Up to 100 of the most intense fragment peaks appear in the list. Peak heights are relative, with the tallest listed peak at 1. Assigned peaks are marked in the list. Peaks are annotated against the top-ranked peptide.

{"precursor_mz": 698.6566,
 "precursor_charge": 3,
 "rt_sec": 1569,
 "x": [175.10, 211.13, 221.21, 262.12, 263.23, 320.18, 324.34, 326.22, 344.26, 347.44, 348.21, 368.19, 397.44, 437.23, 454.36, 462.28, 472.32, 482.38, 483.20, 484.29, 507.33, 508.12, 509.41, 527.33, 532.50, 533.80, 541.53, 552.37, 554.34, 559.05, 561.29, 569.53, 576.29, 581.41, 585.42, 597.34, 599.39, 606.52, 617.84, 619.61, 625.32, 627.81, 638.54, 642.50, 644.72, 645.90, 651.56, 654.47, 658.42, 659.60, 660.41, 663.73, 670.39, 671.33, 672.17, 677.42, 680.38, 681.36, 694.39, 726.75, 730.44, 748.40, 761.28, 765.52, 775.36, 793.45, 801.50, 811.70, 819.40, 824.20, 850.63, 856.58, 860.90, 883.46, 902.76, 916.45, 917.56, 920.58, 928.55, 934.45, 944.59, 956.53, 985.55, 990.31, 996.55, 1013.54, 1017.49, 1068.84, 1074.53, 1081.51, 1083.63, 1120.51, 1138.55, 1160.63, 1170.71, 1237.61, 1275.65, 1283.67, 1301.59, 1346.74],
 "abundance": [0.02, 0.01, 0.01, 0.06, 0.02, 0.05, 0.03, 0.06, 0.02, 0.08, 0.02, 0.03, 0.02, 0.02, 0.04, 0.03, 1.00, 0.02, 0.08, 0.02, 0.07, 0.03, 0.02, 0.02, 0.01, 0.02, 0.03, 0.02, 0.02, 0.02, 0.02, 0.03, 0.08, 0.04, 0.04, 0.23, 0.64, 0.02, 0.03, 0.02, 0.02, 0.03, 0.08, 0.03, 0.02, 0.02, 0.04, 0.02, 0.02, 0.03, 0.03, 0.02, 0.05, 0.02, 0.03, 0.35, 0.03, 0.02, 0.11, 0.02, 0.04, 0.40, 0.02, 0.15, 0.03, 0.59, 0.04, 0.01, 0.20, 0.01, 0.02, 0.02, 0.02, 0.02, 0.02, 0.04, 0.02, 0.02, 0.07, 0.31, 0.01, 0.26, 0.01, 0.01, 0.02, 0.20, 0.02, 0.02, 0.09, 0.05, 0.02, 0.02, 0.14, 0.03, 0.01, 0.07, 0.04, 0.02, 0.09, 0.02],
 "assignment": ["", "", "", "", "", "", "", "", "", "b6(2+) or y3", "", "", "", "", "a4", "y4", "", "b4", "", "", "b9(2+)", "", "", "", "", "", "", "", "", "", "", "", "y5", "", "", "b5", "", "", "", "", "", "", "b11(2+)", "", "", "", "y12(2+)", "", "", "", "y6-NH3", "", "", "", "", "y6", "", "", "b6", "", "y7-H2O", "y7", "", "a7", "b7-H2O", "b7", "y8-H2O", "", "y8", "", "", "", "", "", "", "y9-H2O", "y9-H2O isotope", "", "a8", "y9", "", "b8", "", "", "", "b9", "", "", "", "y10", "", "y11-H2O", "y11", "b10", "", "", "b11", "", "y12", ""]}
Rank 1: RPLDDPVYGM[+15.9949]DAATNDATR, almost certain
Elemental formula: C86H136N26O33S
Theoretical neutral mass: 2092.9484 Da
Error: -0.2 ppm
Residues whose order the peaks leave open: R1-D4, D16-R19

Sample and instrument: Sample details: run type: fraction series; organism: Candidatus Nanohaloarchaeum antarcticus with Halorubrum lacusprofundi (enrichment co-culture); material: cells (whole cell protein extract); extract: SDS-PAGE gel slice, in-gel trypsin digest; fraction: gel slice 95-175 kDa. The peptides come from proteins digested with trypsin. Recorded on Orbitrap Fusion Lumos. Expect fragment mass errors of up to 0.5 m/z.